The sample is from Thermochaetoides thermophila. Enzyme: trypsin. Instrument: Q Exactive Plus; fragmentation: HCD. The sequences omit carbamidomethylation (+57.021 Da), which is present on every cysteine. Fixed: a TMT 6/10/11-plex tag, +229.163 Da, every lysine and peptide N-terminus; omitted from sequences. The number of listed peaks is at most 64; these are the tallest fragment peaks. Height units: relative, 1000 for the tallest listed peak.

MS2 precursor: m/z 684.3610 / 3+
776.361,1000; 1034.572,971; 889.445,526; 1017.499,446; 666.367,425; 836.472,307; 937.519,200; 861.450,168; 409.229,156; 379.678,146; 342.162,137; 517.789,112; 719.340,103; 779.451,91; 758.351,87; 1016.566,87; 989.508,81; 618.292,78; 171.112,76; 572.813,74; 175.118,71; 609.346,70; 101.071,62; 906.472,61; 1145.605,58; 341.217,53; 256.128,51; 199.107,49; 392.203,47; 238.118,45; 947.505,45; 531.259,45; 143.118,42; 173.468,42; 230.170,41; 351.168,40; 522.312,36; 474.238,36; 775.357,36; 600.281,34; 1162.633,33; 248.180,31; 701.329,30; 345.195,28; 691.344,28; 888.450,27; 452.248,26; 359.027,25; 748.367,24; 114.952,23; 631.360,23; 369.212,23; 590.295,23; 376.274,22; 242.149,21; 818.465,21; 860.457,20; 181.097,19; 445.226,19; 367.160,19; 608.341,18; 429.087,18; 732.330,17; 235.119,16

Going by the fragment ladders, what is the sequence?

The precursor is at m/z 684.3610, its charge is 3+, and its neutral mass is 2050.061 Da.

y series, read from the C-terminus, beginning at water plus a proton (19.018):
y1 175.118: +156.100 = R
y3 409.229: +234.111 = a gap that fits A + Y, or F + S, or H + P (order open)
y4 522.312: +113.083 = L/I
y5 609.346: +87.034 = S
y6 666.367: +57.021 = G
y7 779.451: +113.084 = L/I
y8 836.472: +57.021 = G
y9 937.519: +101.047 = T
y10 1034.572: +97.053 = P
y11 1162.633: +128.061 = Q
From the last y ion to the whole peptide (MH+): 888.44 = a gap that this step does not resolve

b fragments, read from the N-terminus, starting with one proton (1.007):
b1 345.195: +344.188 = D with the terminal +229.16
b2 474.238: +129.043 = E
b3 531.259: +57.021 = G
b4 618.292: +87.033 = S
b5 719.340: +101.048 = T
b6 776.361: +57.021 = G
b7 889.445: +113.084 = L/I
b8 1017.499: +128.054 = Q

That gives DEGSTGLQPTGLGSL{234.111}R; these steps do not settle the rest. L = Leu or Ile.

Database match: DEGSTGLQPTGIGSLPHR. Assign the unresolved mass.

PH weighs 234.112, for the gap of 234.111.
Its calculated mass is 2050.065 Da, and the precursor gives 2050.061.

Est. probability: 99%
Ion assignments: 101.071: imm. Q, 143.118: internal GL-CO, 171.112: internal GL, 175.118: y1, 181.097: internal PT-H2O, 199.107: internal PT, 230.170: intact tag, 235.119: internal PH, 238.118: internal PTG-H2O, 242.149: internal LQ, 256.128: internal PTG, 345.195: b1, 369.212: internal PTGI, 392.203: y3-NH3, 409.229: y3, 474.238: b2, 517.789: y10²⁺, 522.312: y4, 531.259: b3, 572.813: y11-H2O²⁺, 590.295: a4, 600.281: b4-H2O, 609.346: y5, 618.292: b4, 666.367: y6, 691.344: a5, 701.329: b5-H2O, 719.340: b5, 748.367: a6, 758.351: b6-H2O, 776.361: b6, 779.451: y7, 818.465: y8-H2O, 836.472: y8, 861.450: a7, 889.445: b7, 937.519: y9, 989.508: a8, 1016.566: y10-H2O, 1017.499: b8, 1034.572: y10, 1145.605: y11-NH3, 1162.633: y11